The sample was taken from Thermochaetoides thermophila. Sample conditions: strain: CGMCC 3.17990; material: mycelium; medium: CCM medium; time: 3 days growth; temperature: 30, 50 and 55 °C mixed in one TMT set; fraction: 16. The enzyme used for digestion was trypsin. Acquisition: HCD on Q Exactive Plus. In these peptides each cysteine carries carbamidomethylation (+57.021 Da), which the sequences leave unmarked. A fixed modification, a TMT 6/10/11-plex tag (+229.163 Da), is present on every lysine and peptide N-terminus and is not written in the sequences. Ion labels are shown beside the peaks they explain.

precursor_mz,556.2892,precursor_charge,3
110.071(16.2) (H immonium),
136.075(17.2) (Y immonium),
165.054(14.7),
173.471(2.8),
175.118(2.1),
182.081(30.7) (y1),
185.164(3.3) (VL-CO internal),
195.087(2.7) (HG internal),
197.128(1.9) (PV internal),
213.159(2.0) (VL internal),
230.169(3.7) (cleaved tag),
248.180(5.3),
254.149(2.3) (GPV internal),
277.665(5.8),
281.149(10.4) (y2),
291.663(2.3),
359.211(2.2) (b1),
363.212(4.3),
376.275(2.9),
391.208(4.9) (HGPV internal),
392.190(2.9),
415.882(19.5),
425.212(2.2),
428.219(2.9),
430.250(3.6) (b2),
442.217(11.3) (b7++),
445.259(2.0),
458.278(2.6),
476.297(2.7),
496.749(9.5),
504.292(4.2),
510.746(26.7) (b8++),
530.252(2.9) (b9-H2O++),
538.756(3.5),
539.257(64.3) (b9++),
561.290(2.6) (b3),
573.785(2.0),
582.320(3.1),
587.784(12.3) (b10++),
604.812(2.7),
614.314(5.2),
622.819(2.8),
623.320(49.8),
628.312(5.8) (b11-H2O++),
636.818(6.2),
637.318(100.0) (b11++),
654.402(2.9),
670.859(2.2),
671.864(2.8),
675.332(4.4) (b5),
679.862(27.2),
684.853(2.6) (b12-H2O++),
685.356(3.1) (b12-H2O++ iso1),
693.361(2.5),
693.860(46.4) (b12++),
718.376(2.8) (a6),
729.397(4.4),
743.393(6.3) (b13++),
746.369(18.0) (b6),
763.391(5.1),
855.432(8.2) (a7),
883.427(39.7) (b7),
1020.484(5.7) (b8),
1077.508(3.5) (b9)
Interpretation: EAMGGAHHGPVLVY (very high, 99%)
Chemical formula: C72[13C]4H116N19[15N]O20S
Error: -2.5 ppm
Backbone bonds with an ion: 12 of 13
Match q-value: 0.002
Protein match: lytic cellulose monooxygenase (C4-dehydrogenating) (CTHT_0022130, G0S408)
Precursor neutral mass: 1665.846 Da
Termini: one end was not made by the enzyme
Order not shown by the fragments: none